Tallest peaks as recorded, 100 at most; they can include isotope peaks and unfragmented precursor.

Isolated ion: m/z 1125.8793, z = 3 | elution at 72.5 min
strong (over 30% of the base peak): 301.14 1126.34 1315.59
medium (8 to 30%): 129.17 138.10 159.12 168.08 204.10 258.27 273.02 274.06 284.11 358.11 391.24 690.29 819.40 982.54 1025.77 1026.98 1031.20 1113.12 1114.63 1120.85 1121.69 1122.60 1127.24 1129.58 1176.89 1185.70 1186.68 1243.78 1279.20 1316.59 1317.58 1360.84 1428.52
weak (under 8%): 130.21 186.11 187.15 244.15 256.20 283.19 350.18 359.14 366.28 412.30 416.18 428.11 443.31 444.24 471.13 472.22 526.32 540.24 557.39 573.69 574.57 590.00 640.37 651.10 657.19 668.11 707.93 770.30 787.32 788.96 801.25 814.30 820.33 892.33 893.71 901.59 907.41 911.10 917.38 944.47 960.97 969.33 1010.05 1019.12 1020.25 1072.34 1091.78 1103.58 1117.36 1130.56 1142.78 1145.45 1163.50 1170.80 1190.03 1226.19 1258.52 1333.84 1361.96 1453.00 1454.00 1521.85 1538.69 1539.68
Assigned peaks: 391.24: y3; 690.29: y6; 819.40: y7; 982.54: y8; 1129.58: y9; 1258.52: y10; 1315.59: y11; 1121.69: y19++; 1185.70: y20++; 1025.77: y27+++; 301.14: b2; 358.11: b3; 1031.20: b18++; 284.11: b2-NH3; 540.24: b5-H2O; 273.02: a2; 159.12: immonium W; 359.14: b3 M+1; 1130.56: y9 M+1; 1316.59: y11 M+1
What it could be: {"NWGLSVYADKPETTKEQLGEFYEALDCLR": "99%"}
Calculated mass: 3374.6129 Da; Error: +0.9 ppm; Bonds covered: 11 of 28; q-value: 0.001; From protein: Alpha-1-acid glycoprotein 1 (ORM1, P02763); Protein positions: 139-167; Precursor neutral mass: 3374.616 Da

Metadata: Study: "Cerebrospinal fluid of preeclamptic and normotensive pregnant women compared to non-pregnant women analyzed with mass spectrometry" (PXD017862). Taxonomy: Homo sapiens. CSF (1 mL) taken before anesthetic administration, centrifuged within one hour, stored at -80 °C; label-free LC-MS/MS on an Orbitrap Fusion Lumos. Conditions of this sample: material: cerebrospinal fluid; clinical group: non-pregnant. Digestion enzyme: trypsin. How were the spectra acquired? On Orbitrap Fusion Lumos, using HCD. Expect fragment mass errors of up to 0.5 m/z.